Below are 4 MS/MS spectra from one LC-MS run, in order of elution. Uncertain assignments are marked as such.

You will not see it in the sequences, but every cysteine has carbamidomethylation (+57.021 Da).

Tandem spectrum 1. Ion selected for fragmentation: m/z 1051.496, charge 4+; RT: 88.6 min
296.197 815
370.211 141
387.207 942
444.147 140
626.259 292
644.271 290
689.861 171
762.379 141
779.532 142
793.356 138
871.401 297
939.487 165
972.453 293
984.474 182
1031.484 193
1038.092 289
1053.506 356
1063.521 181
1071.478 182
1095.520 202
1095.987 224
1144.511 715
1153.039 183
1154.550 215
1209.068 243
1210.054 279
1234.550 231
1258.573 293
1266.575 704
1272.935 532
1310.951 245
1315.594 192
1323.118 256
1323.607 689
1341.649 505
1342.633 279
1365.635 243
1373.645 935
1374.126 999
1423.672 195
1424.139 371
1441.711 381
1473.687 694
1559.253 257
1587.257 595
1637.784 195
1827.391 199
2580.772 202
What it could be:
  ICLPADCTVGGITVTLDNNSM(ox)WNEFYHRSTEMILTK | 75%
  ICLPADCTVGGITVTLDNNSMWNEFYHRSTEM(ox)ILTK | 15%
Peak assignments (best match): 689.86 = y11^2+ | 1209.07 = y19^2+ | 1266.58 = y20^2+ +D | 1323.12 = y21^2+ +L | 1373.65 = y22^2+ +T | 1473.69 = y24^2+ +TV | 1587.26 = y27^2+ +GGI | 1272.94 = y33^3+ | 387.21 = b3 +ICL | 1144.51 = b11 | 1637.78 = y13-NH3 | 644.27 = internal PADCTV

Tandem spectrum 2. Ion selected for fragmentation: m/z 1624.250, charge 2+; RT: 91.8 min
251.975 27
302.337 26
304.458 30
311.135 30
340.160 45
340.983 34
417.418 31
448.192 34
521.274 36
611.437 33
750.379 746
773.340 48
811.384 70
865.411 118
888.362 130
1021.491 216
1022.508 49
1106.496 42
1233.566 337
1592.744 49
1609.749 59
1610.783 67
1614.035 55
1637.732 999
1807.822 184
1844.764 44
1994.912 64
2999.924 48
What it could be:
  GLQDTGGTVNYFWGIPFCPDGVDPNQYTK with an M+1 precursor | 90%
Modified residues: only the fixed ones | Formula: C147H208N36O46S
Peak assignments: 750.38 = y6 | 865.41 = y7 +D | 1021.49 = y9 +GV | 1233.57 = y11 +PD | 1637.73 = y14 +PFC | 1807.82 = y16 +GI | 1106.50 = b11 | 1609.75 = b15 | 521.27 = y4-H2O | 811.38 = b9-H2O | 1592.74 = b15-NH3 | 340.16 = internal PNQ

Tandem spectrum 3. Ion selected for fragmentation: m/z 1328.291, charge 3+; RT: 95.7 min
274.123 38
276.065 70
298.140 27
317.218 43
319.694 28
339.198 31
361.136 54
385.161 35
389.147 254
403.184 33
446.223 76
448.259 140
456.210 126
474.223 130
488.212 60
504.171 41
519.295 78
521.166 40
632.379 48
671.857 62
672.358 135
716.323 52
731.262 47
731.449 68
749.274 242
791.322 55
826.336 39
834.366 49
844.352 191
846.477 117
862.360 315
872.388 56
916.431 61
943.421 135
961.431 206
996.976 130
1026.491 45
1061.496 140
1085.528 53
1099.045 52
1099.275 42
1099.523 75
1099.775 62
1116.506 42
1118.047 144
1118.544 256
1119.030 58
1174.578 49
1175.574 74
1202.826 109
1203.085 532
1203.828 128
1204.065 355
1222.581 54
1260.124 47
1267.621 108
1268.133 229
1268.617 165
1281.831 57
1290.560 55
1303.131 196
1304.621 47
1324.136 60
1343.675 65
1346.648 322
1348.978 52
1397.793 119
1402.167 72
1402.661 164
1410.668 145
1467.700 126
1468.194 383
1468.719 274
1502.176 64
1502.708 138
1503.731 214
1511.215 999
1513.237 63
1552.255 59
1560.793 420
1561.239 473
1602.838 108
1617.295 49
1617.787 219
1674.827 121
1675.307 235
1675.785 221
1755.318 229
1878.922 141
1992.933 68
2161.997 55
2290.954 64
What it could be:
  ASSDLCDLVSNQSAEGLLEDCDLFGPARDDVLAMAVK with an M+1 precursor | 90%
Modified residues: only the fixed ones | Formula: C166H269N45O62S3
Peak assignments: 317.22 = y3 +AVK | 448.26 = y4 +M | 519.30 = y5 +A | 632.38 = y6 +L | 731.45 = y7 +V | 846.48 = y8 +D | 671.86 = y13^2+ | 1602.84 = y15 +LF | 1992.93 = y18 +DCD | 996.98 = y18^2+ | 1061.50 = y19^2+ +E | 1118.05 = y20^2+ +L | 1174.58 = y21^2+ +L | 1203.09 = y22^2+ +G | 1267.62 = y23^2+ +E | 1303.13 = y24^2+ +A | 1346.65 = y25^2+ +S | 1410.67 = y26^2+ +Q | 1467.70 = y27^2+ +N | 1511.22 = y28^2+ +S | 1617.30 = y30^2+ +LV | 1674.83 = y31^2+ +D | 361.14 = b4 | 474.22 = b5 +L | 749.27 = b7 +CD | 862.36 = b8 +L | 961.43 = b9 +V | 1290.56 = b12 +SNQ | 1402.17 = y26-NH3^2+ | 1502.71 = y28-NH3^2+ | 1552.26 = y29-NH3^2+ | 456.21 = b5-H2O | 731.26 = b7-H2O | 844.35 = b8-H2O | 943.42 = b9-H2O | 1502.18 = b28-H2O^2+ | 446.22 = a5 | 834.37 = a8 | 274.12 = internal LC | 276.07 = internal CD | 389.15 = internal DLC | 403.18 = internal SSDL | 488.21 = internal CDLV | 504.17 = internal DLCD | 672.36 = y13^2+ M+1 | 1118.54 = y20^2+ M+1 | 1268.13 = y23^2+ M+1 | 1402.66 = y26-NH3^2+ M+1 | 1468.19 = y27^2+ M+1 | 1617.79 = y30^2+ M+1

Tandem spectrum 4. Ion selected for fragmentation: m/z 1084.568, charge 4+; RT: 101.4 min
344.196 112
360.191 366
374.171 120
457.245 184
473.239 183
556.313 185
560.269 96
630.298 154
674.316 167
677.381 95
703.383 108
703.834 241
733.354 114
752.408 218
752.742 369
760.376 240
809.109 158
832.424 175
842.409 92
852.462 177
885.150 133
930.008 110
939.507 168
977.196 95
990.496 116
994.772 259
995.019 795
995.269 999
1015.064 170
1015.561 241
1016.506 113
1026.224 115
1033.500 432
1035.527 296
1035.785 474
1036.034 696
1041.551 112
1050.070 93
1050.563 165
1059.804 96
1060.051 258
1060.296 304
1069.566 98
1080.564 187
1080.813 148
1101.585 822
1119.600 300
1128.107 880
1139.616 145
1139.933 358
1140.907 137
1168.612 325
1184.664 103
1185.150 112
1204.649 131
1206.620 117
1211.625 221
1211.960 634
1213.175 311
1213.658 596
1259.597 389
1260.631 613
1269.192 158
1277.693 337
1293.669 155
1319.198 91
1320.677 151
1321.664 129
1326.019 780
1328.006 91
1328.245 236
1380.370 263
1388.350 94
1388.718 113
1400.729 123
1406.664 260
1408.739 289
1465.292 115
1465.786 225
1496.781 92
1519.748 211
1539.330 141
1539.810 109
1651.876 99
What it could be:
  VPYPVFESNPEFLYVEGLPEGIPFRSPTWFGIPRLER | 98%
Modified residues: none | Formula: C208H300N48O54
Peak assignments: 930.01 = y15^2+ | 1015.06 = y17^2+ +GI | 1128.11 = y19^2+ +PE | 752.41 = y19^3+ | 809.11 = y21^3+ +GL | 1277.69 = y22^2+ +E | 885.15 = y23^3+ +V | 1408.74 = y24^2+ +Y | 939.51 = y24^3+ | 1465.29 = y25^2+ +L | 977.20 = y25^3+ | 1026.22 = y26^3+ +F | 1651.88 = y28^2+ +PE | 1101.59 = y28^3+ | 1168.61 = y30^3+ +SN | 1211.63 = y31^3+ +E | 1293.67 = y33^3+ +VF | 1326.02 = y34^3+ +P | 994.77 = y34^4+ | 1380.37 = y35^3+ +Y | 1035.53 = y35^4+ | 1059.80 = y36^4+ +P | 360.19 = b3 +VPY | 457.25 = b4 +P | 556.31 = b5 +V | 703.38 = b6 +F | 832.42 = b7 +E | 1033.50 = b9 +SN | 1259.60 = b11 +PE | 1406.66 = b12 +F | 1519.75 = b13 +L | 677.38 = y11-H2O^2+ | 1119.60 = y19-NH3^2+ | 1204.65 = y21-NH3^2+ | 344.20 = internal PVF | 374.17 = internal PEF | 473.24 = internal PVFE | 560.27 = internal PVFES | 674.32 = internal PVFESN | 733.35 = internal PYPVFE | 752.74 = y19^3+ M+1 | 995.02 = y34^4+ M+1 | 995.27 = y34^4+ M+2 | 1015.56 = y17^2+ M+1 | 1035.79 = y35^4+ M+1 | 1036.03 = y35^4+ M+2 | 1060.05 = y36^4+ M+1 | 1060.30 = y36^4+ M+2 | 1211.96 = y31^3+ M+1 | 1465.79 = y25^2+ M+1

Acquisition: organism=Homo sapiens. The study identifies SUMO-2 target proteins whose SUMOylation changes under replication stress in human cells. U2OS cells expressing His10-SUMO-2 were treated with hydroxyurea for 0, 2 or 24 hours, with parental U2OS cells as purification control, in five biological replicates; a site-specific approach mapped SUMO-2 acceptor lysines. The sample: strain: U2OS; treatment: hydroxyurea; time: 24 h; extract: His10-SUMO-2 conjugate purification (denaturing). Protease for the digest: trypsin. Spectra were acquired by HCD fragmentation.